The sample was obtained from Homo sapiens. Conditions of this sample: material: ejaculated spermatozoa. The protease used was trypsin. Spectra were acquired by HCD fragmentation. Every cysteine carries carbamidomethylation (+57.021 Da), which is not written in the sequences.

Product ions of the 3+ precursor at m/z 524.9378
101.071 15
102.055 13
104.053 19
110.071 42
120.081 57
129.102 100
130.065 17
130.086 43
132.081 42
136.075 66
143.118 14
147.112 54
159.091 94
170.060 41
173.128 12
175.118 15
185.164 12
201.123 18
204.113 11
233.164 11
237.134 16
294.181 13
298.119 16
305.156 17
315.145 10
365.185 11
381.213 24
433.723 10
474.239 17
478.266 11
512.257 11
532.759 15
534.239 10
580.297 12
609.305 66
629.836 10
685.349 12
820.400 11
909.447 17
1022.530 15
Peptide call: WQVHLGKDPMSFK, 0.99
Modified residues: none
Chemical formula: C73H109N19O18S
Calculated monoisotopic mass: 1571.7919 Da
Mass error: -0.2 ppm
Bonds covered: 9 of 12
Protein's organism: Homo sapiens
Measured neutral mass: 1571.792 Da
Fragment ions:
129.102 y_1-H2O
159.091 immonium W
609.305 y_5
120.081 immonium F
147.112 y_1
130.086 y_1-NH3
110.071 immonium H
381.213 y_3
104.053 immonium M
474.239 b_8-NH3²⁺
909.447 y_8
305.156 y_5²⁺
298.119 b_2-NH3
237.134 VH internal
1022.530 y_9
101.071 immonium Q
294.181 y_2
580.297 y_10²⁺
685.349 y_12-NH3²⁺
512.257 y_4
534.239 b_4-NH3
629.836 y_11²⁺
315.145 b_2